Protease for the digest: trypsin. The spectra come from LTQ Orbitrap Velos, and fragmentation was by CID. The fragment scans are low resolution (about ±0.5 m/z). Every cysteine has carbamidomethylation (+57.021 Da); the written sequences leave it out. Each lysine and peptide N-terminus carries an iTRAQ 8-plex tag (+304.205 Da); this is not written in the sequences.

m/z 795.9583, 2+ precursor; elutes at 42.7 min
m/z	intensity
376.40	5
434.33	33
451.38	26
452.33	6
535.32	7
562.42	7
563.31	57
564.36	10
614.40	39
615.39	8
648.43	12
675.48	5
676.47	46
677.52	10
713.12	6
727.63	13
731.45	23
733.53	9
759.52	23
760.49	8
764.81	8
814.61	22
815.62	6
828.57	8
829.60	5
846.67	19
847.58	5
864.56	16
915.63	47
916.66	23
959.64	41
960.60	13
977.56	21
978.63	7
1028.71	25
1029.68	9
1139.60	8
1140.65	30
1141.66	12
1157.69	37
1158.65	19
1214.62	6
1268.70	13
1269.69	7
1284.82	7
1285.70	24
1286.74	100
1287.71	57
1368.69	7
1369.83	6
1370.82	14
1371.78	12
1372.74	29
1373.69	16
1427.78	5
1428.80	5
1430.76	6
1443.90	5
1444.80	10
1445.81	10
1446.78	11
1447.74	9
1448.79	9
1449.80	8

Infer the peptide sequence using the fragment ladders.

Taking the precursor at m/z 795.9583 with its charge of 2+, we get a neutral mass of 1589.902 Da.

y ions, from the C-terminus, starting at water plus a proton (19.018):
y1 451.38: +432.36 = K(+304.21)
y2 614.40: +163.02 = Y
y3 727.63: +113.23 = L/I
y4 814.61: +86.98 = S
y5 915.63: +101.02 = T
y6 1028.71: +113.08 = L/I
y7 1157.69: +128.98 = E
Gap between the last y ion and the whole peptide (MH+): 433.22 = E with the terminal +304.21

b ladder as read from the N-terminus, with a proton (1.007) as the base:
b1 434.33: +433.32 = E with the terminal +304.21
b2 563.31: +128.98 = E
b3 676.47: +113.16 = L/I
b5 864.56: +188.09 = perhaps G + M, or S + T (order unknown)
b6 977.56: +113.00 = L/I
b7 1140.65: +163.09 = Y
Last b ion to whole peptide (MH+, less water): 432.25 = K(+304.21)

Answer: the peptide is EEITSIYK, with calculated mass 1589.913 Da. These steps cannot tell L from I.

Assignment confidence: firm, 99%
Ions assigned: y1 451.38, y2 614.40, y3 727.63, y4 814.61, y5 915.63, y6 1028.71, y7 1157.69, b1 434.33, b2 563.31, b3 676.47, b5 864.56, b6 977.56, b7 1140.65, b4-H2O 759.52, b6-H2O 959.64, a2 535.32, a3 648.43, y1 isotope 452.33, b2 isotope 564.36, y2 isotope 615.39, b3 isotope 677.52, y4 isotope 815.62, y5 isotope 916.66, b6-H2O isotope 960.60, b6 isotope 978.63, y6 isotope 1029.68, b7 isotope 1141.66, y7 isotope 1158.65